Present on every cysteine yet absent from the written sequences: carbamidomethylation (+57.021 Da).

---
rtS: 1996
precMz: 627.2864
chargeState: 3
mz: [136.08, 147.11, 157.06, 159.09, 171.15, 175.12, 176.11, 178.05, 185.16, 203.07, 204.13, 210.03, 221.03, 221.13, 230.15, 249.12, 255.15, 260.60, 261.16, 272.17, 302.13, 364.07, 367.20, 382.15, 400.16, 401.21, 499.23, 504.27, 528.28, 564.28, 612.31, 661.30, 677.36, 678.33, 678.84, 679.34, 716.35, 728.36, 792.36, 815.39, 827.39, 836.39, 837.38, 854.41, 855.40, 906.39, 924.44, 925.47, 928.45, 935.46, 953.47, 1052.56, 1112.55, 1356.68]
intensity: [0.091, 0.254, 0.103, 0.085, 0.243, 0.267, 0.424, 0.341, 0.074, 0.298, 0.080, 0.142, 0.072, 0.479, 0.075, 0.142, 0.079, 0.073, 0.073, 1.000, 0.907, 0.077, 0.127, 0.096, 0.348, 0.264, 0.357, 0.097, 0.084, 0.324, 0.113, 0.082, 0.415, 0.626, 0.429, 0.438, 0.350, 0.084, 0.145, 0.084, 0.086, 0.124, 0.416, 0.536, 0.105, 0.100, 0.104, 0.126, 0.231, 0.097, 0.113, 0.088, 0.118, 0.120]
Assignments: 175.12 -> y1, 272.17 -> y2, 401.21 -> y3, 564.28 -> y4, 678.33 -> y5, 792.36 -> y6, 906.39 -> y7, 400.16 -> b3, 499.23 -> b4, 612.31 -> b5, 827.39 -> b7, 255.15 -> y2-NH3, 661.30 -> y5-NH3, 382.15 -> b3-H2O, 136.08 -> Imm-Y
Assignment: FDHVITNM(+15.99)NNNYEPR
Conf.: 0.99
Mods: oxidation on M8 | Chemical formula: C80H118N24O27S | Monoisotopic mass: 1878.8319 Da | Error: +2.9 ppm | Intensity explained: 33% | Cleavages seen: 11 of 14 | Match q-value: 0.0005 | Protein: Complement C1q subcomponent subunit B (C1QB, P02746) | Organism: Homo sapiens | Observed mass: 1878.837 Da | Residues whose order the peaks leave open: F1-H3, T6-N7

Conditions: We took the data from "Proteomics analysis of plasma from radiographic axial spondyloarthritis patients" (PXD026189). The sample was prepared from Homo sapiens. The sample: material: depleted plasma; time: baseline; treatment: none (pre-treatment); clinical group: axial spondyloarthritis, non-responder. Protein cleavage by trypsin. Tandem mass spectra were obtained on Q Exactive HF.